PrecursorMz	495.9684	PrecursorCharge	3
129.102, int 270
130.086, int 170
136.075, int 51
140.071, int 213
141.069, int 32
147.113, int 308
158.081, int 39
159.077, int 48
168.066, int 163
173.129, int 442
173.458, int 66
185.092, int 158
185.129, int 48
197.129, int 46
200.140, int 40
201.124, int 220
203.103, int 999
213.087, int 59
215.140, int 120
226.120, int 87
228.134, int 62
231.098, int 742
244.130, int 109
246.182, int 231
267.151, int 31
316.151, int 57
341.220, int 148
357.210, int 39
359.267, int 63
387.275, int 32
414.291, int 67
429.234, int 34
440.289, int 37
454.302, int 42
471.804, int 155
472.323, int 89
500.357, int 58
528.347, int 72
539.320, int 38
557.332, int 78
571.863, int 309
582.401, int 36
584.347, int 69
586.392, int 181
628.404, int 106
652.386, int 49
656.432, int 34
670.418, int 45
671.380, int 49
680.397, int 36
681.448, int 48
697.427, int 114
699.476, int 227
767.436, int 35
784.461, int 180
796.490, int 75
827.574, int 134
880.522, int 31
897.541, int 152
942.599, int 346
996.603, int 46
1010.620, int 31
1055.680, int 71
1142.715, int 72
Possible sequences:
1. TEISIDKINLLVK | confident, 99%
Modifications: none; Matched intensity: 70%; Cleavages seen: 10 of 12; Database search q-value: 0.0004; Order taken from the database: T1-E2, N9-L10
Fragment ions: 129.102 is y1-18 | 130.086 is y1-17 | 147.113 is y1 | 173.129 is int. IS-28 | 200.140 is int. IN-28 | 201.124 is int. IS | 203.103 is a2 | 213.087 is b2-18 | 228.134 is int. IN | 231.098 is b2 | 244.130 is int. DK | 246.182 is y2 | 316.151 is int. SID | 341.220 is int. INL | 359.267 is y3 | 414.291 is y7(2+) | 429.234 is int. ISID | 440.289 is int. NLLV | 454.302 is int. INLL | 471.804 is y8(2+) | 528.347 is y9(2+) | 571.863 is y10(2+) | 586.392 is y5 | 628.404 is y11(2+) | 699.476 is y6 | 827.574 is y7 | 942.599 is y8 | 1055.680 is y9 | 1142.715 is y10

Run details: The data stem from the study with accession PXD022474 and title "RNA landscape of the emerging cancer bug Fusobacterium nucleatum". Taxonomy: Fusobacterium nucleatum subsp. nucleatum ATCC 23726. The sample: strain: ATCC 23726. Enzyme used for proteolysis: trypsin. Instrument: Orbitrap Fusion, HCD.